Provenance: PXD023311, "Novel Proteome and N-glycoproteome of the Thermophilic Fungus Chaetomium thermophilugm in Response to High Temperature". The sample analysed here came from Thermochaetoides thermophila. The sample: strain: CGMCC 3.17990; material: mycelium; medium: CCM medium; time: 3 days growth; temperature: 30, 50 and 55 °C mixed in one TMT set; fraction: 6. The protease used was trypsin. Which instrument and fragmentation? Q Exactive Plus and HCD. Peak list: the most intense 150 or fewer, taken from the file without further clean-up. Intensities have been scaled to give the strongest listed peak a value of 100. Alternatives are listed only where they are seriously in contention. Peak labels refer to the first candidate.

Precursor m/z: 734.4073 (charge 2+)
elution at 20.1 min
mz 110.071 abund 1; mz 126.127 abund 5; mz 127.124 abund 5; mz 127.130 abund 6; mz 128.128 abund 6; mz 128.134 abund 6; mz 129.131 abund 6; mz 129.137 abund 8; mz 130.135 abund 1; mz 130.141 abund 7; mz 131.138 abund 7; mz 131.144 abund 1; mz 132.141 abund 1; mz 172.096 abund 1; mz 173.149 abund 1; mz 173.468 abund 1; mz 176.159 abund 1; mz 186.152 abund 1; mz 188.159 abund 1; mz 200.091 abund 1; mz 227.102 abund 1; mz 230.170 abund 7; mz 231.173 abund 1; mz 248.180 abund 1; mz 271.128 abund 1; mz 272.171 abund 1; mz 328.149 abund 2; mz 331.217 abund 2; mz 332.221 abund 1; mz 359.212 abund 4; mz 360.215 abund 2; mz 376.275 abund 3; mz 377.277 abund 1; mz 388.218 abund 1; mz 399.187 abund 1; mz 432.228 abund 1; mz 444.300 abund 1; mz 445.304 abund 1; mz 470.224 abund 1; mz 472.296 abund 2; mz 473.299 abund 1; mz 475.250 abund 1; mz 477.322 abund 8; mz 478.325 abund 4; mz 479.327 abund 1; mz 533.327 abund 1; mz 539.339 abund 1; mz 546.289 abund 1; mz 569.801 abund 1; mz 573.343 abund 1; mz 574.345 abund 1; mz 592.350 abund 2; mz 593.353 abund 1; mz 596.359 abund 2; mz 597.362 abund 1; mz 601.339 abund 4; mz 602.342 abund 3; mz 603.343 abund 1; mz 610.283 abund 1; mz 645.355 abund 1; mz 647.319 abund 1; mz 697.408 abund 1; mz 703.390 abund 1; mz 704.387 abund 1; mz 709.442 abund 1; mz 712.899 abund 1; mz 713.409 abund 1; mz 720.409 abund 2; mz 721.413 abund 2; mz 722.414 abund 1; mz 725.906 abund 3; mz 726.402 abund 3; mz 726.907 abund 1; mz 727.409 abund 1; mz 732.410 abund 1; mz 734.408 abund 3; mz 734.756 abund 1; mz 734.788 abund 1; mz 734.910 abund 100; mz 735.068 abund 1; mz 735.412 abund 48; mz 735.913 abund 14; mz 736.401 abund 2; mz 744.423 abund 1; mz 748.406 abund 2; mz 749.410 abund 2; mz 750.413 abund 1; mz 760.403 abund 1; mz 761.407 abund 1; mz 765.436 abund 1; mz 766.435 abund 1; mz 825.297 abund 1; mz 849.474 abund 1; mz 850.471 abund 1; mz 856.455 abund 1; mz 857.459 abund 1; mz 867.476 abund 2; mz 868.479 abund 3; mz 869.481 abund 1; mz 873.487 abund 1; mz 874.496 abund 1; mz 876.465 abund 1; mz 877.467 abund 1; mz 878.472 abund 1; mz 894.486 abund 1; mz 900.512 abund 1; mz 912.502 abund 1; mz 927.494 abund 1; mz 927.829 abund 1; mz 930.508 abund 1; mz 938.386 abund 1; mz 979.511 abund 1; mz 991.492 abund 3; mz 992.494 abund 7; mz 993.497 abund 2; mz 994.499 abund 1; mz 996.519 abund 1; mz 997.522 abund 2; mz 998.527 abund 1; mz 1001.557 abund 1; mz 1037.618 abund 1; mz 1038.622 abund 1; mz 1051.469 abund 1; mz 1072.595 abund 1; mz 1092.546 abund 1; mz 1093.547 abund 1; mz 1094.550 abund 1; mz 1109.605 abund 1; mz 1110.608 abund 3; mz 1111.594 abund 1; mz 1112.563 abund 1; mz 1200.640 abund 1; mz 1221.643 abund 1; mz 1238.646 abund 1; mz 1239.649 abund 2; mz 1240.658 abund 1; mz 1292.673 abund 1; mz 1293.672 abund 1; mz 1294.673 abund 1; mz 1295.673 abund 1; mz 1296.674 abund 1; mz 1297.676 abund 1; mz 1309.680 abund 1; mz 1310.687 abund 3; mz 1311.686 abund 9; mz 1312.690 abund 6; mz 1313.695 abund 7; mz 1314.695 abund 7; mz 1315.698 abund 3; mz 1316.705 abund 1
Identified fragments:
376.28: y1
477.32: y2
592.35: y3
720.41: y4
867.48: y5
996.52: y6
1109.61: y7
359.21: b1
472.30: b2
601.34: b3
748.41: b4
876.47: b5
991.49: b6
1092.55: b7
331.22: a1
444.30: a2
573.34: a3
734.41: parent²⁺
230.17: intact tag
126.13: reporter ion
127.12: reporter ion
127.13: reporter ion
128.13: reporter ion
128.13: reporter ion
129.13: reporter ion
129.14: reporter ion
130.14: reporter ion
130.14: reporter ion
131.14: reporter ion
131.14: reporter ion
132.14: reporter ion 13C
231.17: intact tag 13C
332.22: a1 13C
360.22: b1 13C
377.28: y1 13C
445.30: a2 13C
473.30: b2 13C
478.33: y2 13C
479.33: y2 13C2
593.35: y3 13C
602.34: b3 13C
603.34: b3 13C2
Assignment: (tmt)-ELEFQDTK(tmt)
Confidence: 99%
Close rivals: nothing close
Modifications: a TMT 6/10/11-plex tag on the N-terminus and a TMT 6/10/11-plex tag on K8
Precursor mass error: -1.5 ppm
Intensity explained: 30%
Cleavages seen: 7 of 7
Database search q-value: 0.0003
Species: Chaetomium thermophilum